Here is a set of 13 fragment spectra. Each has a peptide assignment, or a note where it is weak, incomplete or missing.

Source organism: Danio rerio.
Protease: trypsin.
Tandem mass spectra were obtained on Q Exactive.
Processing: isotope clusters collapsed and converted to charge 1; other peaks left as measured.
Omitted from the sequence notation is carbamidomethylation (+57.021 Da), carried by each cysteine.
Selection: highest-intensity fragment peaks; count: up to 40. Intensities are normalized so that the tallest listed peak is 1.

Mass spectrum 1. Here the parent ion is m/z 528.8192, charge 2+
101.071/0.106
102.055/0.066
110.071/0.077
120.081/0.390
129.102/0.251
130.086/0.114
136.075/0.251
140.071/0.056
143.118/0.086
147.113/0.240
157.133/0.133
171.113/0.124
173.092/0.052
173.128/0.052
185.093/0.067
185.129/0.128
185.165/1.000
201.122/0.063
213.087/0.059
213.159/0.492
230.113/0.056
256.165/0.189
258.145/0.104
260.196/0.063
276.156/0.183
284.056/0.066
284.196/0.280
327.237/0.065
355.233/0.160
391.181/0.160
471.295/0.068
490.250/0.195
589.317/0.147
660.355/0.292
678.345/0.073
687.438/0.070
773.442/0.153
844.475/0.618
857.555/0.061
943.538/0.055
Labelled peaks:
147.113 y1
276.156 y2
391.181 y3
490.250 y4
589.317 y5
660.355 y6
773.442 y7
844.475 y8
943.538 y9
213.159 b2
284.196 b3
129.102 y1-H2O
130.086 y1-NH3
258.145 y2-H2O
185.165 a2
143.118 internal VA-CO
157.133 internal AL-CO
171.113 internal VA
185.129 internal AL
256.165 internal ALA
355.233 internal VALA
102.055 E immonium
Peptide candidates:
1. LVALAVVDEK	confident

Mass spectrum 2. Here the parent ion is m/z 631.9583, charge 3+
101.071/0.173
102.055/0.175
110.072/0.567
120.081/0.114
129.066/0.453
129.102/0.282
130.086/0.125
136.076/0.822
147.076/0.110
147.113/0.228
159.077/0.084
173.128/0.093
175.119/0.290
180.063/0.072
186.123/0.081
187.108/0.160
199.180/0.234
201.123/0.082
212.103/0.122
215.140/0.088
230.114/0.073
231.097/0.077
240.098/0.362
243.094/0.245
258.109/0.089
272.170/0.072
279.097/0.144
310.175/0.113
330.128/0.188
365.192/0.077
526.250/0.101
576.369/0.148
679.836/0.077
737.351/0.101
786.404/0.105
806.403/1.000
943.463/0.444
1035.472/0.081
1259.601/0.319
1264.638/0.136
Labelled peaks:
175.119 y1
806.403 y6
943.463 y7
1259.601 y10
679.836 y11²⁺
737.351 y12²⁺
258.109 b2
240.098 b2-H2O
102.055 a1
230.114 a2
187.108 internal VS
279.097 internal YD
101.071 Q immonium
110.072 H immonium
136.076 Y immonium
Peptide candidates:
1. EQYDVSTQHPELYER	confident

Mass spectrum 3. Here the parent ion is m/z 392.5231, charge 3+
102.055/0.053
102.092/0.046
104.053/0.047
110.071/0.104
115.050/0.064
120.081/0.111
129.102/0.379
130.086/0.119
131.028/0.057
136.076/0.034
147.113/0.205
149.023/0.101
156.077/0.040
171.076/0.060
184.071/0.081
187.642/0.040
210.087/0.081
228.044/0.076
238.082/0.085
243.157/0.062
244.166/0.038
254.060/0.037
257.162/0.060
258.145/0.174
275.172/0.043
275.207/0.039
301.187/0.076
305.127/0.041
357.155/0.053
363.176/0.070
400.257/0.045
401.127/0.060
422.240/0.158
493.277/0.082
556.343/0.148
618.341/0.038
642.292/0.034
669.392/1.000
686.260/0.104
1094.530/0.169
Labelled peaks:
147.113 y1
275.207 y2
187.642 y3²⁺
618.341 y5
129.102 y1-H2O
130.086 y1-NH3
243.157 y4-H2O²⁺
102.055 E immonium
104.053 M immonium
110.071 H immonium
Peptide candidates:
1. MAHAM[Oxidation]DEVKK	likely
2. M[Oxidation]AHAMDEVKK	unlikely
The fragments leave the site open.

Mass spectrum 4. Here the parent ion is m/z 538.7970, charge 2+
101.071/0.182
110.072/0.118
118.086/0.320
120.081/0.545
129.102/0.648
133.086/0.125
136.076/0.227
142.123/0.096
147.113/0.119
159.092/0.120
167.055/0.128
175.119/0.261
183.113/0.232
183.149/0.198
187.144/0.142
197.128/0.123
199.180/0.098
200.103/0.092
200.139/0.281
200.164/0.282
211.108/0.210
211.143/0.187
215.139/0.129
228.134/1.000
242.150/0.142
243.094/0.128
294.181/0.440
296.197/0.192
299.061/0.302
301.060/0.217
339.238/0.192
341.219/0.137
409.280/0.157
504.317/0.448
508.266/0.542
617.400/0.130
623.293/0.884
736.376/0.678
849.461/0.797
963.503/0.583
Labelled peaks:
175.119 y1
508.266 y3
623.293 y4
736.376 y5
849.461 y6
963.503 y7
228.134 b2
341.219 b3
211.108 b2-NH3
200.139 a2
120.081 F immonium
159.092 W immonium
Peptide candidates:
1. INLIDFWR	confident

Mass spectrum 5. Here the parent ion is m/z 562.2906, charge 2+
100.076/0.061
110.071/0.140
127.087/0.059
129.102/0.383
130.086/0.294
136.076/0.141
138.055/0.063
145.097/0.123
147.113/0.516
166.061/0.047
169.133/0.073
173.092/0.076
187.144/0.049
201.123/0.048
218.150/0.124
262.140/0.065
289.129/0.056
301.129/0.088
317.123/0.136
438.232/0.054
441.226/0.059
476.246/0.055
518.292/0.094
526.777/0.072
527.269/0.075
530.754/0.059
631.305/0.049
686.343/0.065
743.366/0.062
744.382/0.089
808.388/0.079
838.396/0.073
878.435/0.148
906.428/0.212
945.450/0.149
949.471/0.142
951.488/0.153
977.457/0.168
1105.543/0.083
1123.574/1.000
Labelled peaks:
147.113 y1
218.150 y2
438.232 y4
838.396 y7
951.488 y8
476.246 y8²⁺
526.777 y9²⁺
173.092 b2
686.343 b6
743.366 b7
906.428 b8
977.457 b9
129.102 y1-H2O
130.086 y1-NH3
201.123 y2-NH3
145.097 a2
878.435 a8
949.471 a9
1123.574 p
136.076 Y immonium
Peptide candidates:
1. ATIERDGYAK	confident

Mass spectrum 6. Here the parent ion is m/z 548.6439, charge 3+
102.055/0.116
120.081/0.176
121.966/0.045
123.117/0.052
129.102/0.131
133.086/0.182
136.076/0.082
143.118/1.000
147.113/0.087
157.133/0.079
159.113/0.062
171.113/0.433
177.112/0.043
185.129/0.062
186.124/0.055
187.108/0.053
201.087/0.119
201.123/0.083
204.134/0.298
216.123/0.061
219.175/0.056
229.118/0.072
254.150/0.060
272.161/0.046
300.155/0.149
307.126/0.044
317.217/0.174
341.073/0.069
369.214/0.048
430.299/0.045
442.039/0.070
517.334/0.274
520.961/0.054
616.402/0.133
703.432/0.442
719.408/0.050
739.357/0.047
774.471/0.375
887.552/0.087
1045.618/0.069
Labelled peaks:
147.113 y1
204.134 y2
317.217 y3
159.113 y3²⁺
430.299 y4
517.334 y5
616.402 y6
703.432 y7
774.471 y8
887.552 y9
1045.618 y11
171.113 b2
300.155 b3
129.102 y1-H2O
186.124 y2-H2O
187.108 y2-NH3
739.357 b8-H2O
143.118 a2
272.161 a3
157.133 internal AL-CO
185.129 internal AL
201.087 internal EA
201.123 internal SL
229.118 internal VE
102.055 E immonium
Peptide candidates:
1. GIEAVESALASVSLIGK	confident

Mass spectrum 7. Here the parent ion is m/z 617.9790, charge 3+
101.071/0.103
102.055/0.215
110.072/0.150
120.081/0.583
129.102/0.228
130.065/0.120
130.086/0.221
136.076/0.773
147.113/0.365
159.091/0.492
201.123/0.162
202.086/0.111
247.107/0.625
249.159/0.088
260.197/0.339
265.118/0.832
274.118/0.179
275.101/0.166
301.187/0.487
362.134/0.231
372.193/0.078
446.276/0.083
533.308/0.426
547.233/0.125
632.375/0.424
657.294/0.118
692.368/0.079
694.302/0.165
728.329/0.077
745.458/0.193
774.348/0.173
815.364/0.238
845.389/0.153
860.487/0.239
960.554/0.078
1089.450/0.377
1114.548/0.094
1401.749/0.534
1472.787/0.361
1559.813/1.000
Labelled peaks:
147.113 y1
260.197 y2
446.276 y3
533.308 y4
632.375 y5
745.458 y6
860.487 y7
1401.749 y12
1472.787 y13
1559.813 y14
129.102 y1-H2O
130.086 y1-NH3
692.368 y12-H2O²⁺
275.101 b2-H2O
362.134 b3-H2O
774.348 b7-H2O
845.389 b8-H2O
1089.450 b10-H2O
102.055 a1
265.118 a2
274.118 internal SW
101.071 Q immonium
136.076 Y immonium
159.091 W immonium
Peptide candidates:
1. EYSAGRQAEDIVSWLK	confident

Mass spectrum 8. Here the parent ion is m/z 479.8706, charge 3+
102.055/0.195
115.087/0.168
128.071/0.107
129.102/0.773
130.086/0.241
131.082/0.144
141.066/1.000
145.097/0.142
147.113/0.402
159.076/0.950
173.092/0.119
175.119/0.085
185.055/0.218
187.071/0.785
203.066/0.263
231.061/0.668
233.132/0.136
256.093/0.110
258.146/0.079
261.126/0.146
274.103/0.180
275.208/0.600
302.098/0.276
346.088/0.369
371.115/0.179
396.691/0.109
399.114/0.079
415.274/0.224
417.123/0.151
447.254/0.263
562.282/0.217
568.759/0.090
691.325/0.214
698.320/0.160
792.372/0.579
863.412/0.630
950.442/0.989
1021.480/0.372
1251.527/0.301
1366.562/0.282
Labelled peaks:
147.113 y1
275.208 y2
447.254 y4
562.282 y5
691.325 y6
792.372 y7
396.691 y7²⁺
863.412 y8
950.442 y9
1021.480 y10
568.759 y11²⁺
1251.527 y12
1366.562 y13
187.071 b2
302.098 b3
417.123 b4
129.102 y1-H2O
130.086 y1-NH3
399.114 b4-H2O
159.076 a2
274.103 a3
145.097 internal AT-CO
173.092 internal AT
203.066 internal DD-CO
231.061 internal DD
346.088 internal DDD
102.055 E immonium
Peptide candidates:
1. ADDDASATEDGDKK	confident

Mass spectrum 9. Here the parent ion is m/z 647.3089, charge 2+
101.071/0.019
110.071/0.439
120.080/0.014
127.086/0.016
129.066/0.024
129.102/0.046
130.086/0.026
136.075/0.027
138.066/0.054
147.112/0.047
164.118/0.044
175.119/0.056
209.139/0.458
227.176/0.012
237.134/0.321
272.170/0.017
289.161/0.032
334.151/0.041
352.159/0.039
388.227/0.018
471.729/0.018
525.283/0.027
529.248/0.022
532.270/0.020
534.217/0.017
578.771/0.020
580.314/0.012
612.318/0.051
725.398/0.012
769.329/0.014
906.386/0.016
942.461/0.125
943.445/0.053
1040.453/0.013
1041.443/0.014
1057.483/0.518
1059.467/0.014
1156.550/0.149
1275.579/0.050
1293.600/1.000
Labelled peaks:
175.119 y1
289.161 y2
388.227 y3
525.283 y4
612.318 y5
725.398 y6
942.461 y8
471.729 y8²⁺
1057.483 y9
529.248 y9²⁺
1156.550 y10
578.771 y10²⁺
237.134 b2
352.159 b3
769.329 b7
906.386 b8
1040.453 y9-NH3
334.151 b3-H2O
209.139 a2
1293.600 p
110.071 H immonium
Peptide candidates:
1. HVDGCLSHVNR	confident

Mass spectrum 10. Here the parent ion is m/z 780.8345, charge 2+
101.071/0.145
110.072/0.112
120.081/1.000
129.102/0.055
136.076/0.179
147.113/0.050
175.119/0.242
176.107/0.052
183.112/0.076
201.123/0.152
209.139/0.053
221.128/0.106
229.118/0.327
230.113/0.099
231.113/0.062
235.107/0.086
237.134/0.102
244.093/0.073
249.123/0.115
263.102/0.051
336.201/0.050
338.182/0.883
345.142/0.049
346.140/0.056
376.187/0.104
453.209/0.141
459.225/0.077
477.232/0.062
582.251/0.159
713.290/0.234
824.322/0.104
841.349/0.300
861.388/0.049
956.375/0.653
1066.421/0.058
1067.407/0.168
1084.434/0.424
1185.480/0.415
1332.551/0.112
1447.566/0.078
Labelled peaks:
175.119 y1
338.182 y2
453.209 y3
582.251 y4
713.290 y5
841.349 y6
956.375 y7
1084.434 y8
1185.480 y9
1332.551 y10
1447.566 y11
229.118 b2
376.187 b3
477.232 b4
824.322 y6-NH3
1066.421 y8-H2O
1067.407 y8-NH3
459.225 b4-H2O
201.123 a2
221.128 internal FT-CO
230.113 internal TQ
231.113 internal FT-H2O
235.107 internal DF-CO
244.093 internal QD
249.123 internal FT
263.102 internal DF
345.142 internal TQD
101.071 Q immonium
120.081 F immonium
136.076 Y immonium
Peptide candidates:
1. LDFTQDQMEDYR	confident

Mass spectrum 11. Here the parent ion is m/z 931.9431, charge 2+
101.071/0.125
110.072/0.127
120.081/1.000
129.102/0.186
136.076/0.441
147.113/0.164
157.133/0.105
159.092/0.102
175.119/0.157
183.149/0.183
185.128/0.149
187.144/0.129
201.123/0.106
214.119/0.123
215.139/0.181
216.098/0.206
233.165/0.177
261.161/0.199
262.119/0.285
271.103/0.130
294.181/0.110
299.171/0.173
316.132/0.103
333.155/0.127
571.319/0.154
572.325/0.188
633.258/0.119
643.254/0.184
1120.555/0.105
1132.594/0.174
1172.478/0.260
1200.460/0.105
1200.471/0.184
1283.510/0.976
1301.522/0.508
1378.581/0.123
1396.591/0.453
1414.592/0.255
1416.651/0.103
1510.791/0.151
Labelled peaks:
216.098 b2
1200.471 b11
1301.522 b12
1414.592 b13
1283.510 b12-H2O
1396.591 b13-H2O
1172.478 a11
157.133 internal LA-CO
185.128 internal LA
187.144 internal IT-CO
215.139 internal IT
233.165 internal LF-CO
261.161 internal LF
110.072 H immonium
120.081 F immonium
Peptide candidates:
1. NTAM[Oxidation]GSDHCPITLFLAV	probable

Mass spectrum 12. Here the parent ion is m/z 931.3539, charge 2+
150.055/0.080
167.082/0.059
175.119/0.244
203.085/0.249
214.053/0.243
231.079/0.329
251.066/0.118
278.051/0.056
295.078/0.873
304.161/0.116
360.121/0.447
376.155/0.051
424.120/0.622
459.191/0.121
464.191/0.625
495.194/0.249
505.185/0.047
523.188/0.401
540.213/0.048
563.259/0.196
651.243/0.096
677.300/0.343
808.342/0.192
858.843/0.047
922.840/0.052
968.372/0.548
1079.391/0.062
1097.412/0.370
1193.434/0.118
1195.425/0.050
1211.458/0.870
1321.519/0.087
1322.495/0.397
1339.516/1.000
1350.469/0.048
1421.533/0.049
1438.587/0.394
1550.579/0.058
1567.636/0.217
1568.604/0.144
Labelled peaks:
175.119 y1
304.161 y2
464.191 y3
563.259 y4
677.300 y5
808.342 y6
968.372 y7
1097.412 y8
1211.458 y9
1339.516 y10
1438.587 y11
1567.636 y12
295.078 b2
424.120 b3
523.188 b4
651.243 b5
1322.495 y10-NH3
231.079 b2-CH4SO
360.121 b3-CH4SO
459.191 b4-CH4SO
495.194 a4
922.840 p-NH3²⁺
376.155 internal M[Oxidation]EV
505.185 internal CMNV
Peptide candidates:
1. M[Oxidation]M[Oxidation]EVQNECMNVCER	confident

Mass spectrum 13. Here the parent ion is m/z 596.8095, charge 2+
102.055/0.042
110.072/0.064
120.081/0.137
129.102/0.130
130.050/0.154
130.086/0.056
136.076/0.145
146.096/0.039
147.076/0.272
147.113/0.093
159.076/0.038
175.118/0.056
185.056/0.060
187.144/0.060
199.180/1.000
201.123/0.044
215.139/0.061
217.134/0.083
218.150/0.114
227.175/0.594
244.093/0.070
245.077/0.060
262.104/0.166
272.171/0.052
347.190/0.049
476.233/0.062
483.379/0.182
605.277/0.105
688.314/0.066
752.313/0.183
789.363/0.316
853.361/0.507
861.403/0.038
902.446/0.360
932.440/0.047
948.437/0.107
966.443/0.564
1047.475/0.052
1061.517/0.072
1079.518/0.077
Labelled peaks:
147.113 y1
218.150 y2
347.190 y3
476.233 y4
605.277 y5
752.313 y6
853.361 y7
966.443 y8
227.175 b2
129.102 y1-H2O
130.086 y1-NH3
201.123 y2-NH3
688.314 y6-CH4SO
789.363 y7-CH4SO
902.446 y8-CH4SO
948.437 y8-H2O
1061.517 y9-H2O
199.180 a2
187.144 internal LT-CO
215.139 internal LT
102.055 E immonium
Peptide candidates:
1. LLLTM[Oxidation]EEEAK	confident